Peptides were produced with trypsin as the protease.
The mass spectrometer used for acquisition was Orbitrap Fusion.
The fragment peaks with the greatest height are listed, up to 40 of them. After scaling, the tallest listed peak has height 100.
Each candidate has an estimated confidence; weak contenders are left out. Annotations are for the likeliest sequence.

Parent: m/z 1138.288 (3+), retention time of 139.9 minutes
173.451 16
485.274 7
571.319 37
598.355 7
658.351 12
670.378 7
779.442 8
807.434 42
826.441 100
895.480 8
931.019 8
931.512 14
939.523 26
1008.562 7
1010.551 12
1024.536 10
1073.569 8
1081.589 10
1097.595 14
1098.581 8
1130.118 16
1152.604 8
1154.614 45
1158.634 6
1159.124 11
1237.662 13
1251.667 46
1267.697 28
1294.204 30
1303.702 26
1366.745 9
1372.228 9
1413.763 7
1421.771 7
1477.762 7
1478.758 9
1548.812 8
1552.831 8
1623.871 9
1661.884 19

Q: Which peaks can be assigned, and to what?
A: {"y7": 571.319, "y8 +S": 658.351, "y10 +PA": 826.441, "y11 +L": 939.523, "y12 +A": 1010.551, "y13 +S": 1097.595, "y14 +G": 1154.614, "y15 +I": 1267.697, "y16 +V": 1366.745, "y18 +GE": 1552.831, "y19 +A": 1623.871, "y24^2+": 1081.589, "y28^2+": 1303.702, "y29^2+ +H": 1372.228, "b6": 670.378, "b7 +H": 807.434, "b10 +PTF": 1152.604, "b11 +V": 1251.667, "b13 +PE": 1477.762, "b14 +A": 1548.812, "b15 +L": 1661.884, "b16^2+ +K": 895.480, "b17^2+ +A": 931.019, "b20^2+ +GEV": 1073.569, "b21^2+ +I": 1130.118, "b22^2+ +G": 1158.634, "b24^2+ +SA": 1237.662, "b25^2+ +L": 1294.204, "b28^2+ +PAS": 1421.771, "y23-NH3^2+": 1024.536, "a7": 779.442, "b13 iso1": 1478.758}

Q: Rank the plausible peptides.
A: SLDQLLHPTFVPEALKAGEVIGSALPASPGAAAGK [confident]

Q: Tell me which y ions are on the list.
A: y7, y8, y10, y11, y12, y13, y14, y15, y16, y18, y19, y24, y28 and y29.

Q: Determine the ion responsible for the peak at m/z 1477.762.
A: The peak at m/z 1477.762 is assigned to b13, which represents the first 13 residues (SLDQLLHPTFVPE), charge 1+.